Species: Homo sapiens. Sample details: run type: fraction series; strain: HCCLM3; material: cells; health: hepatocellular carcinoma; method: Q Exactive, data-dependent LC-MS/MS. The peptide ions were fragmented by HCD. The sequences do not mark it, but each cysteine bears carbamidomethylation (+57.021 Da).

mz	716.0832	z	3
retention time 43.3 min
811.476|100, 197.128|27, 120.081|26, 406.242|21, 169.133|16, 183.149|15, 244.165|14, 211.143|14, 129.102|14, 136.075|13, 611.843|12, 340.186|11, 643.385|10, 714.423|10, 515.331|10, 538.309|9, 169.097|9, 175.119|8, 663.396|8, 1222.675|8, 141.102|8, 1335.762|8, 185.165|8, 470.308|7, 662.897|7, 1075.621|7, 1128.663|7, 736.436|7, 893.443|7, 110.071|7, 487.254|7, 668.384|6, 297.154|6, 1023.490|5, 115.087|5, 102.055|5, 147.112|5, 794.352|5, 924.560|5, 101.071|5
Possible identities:
- KKGPEPVPLEFIPAQGLLGR (high, 90%)
Formula: C100H164N26O26
Matched intensity: 79%
From protein: Nucleolar complex protein 4 homolog (NOC4L, Q9BVI4)
Position in protein: 485-504
Protein's organism: Homo sapiens
Residues the ladder does not order: G3-V7, P8-E10, G16-G19
Interpreted peaks: 101.071 [imm. Q]; 102.055 [imm. E]; 120.081 [imm. F]; 129.102 [b2²⁺]; 141.102 [int. PA-CO]; 169.097 [int. PA]; 169.133 [int. PV-CO]; 175.119 [y1]; 183.149 [int. PL-CO]; 197.128 [int. PV]; 211.143 [int. PL]; 297.154 [int. PAQ]; 340.186 [int. PLE]; 406.242 [y8²⁺]; 487.254 [int. PLEF]; 515.331 [y5]; 538.309 [b10²⁺]; 611.843 [b11²⁺]; 643.385 [y6]; 668.384 [b12²⁺]; 714.423 [y7]; 736.436 [b7]; 811.476 [y8]; 924.560 [y9]; 1075.621 [b10]; 1222.675 [b11]; 1335.762 [b12]